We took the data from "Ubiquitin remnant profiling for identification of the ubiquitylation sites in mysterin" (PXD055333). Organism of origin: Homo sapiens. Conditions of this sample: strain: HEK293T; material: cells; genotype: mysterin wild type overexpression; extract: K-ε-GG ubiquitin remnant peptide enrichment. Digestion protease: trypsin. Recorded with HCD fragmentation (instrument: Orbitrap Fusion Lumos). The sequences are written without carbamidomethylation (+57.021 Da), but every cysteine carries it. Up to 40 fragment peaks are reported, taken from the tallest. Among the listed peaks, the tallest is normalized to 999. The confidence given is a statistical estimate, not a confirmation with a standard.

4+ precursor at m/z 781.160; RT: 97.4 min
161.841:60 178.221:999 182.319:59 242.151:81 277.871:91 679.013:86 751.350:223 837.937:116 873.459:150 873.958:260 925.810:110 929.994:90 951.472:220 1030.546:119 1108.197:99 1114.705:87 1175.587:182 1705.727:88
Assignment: LLAHK(+114.04)IQSPQEWEALQALTVLEACMK, low, 60%
Observed mass: 3120.611 Da
Fragment ions:
- y6, 751.350
- b13²⁺, 837.937
- b14²⁺, 873.459
- b14²⁺ iso1, 873.958
- b15²⁺, 929.994
- y8, 951.472